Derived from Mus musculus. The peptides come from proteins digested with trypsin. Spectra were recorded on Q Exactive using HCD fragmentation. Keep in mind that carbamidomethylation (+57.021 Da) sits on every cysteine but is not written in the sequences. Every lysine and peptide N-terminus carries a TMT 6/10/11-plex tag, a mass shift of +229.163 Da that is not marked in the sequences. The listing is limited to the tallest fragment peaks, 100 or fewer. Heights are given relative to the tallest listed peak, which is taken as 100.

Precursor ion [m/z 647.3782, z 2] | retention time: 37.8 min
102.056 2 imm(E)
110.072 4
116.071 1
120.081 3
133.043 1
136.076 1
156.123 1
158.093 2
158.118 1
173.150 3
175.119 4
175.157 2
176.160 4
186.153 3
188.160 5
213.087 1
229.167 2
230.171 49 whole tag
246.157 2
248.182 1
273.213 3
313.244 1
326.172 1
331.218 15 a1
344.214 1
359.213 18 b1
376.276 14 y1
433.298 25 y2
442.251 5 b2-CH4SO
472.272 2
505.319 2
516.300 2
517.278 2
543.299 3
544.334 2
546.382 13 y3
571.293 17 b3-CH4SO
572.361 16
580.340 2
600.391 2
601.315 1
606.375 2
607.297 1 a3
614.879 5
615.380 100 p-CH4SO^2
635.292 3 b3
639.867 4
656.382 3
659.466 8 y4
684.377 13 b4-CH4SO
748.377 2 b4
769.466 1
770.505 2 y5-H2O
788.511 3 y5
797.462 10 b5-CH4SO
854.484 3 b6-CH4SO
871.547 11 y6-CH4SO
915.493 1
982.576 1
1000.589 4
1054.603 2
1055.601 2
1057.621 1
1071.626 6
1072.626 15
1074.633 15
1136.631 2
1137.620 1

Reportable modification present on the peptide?
Yes. Mods: oxidation on M2.

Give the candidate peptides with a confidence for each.
1. EM[+15.9949]ELLGK (99%)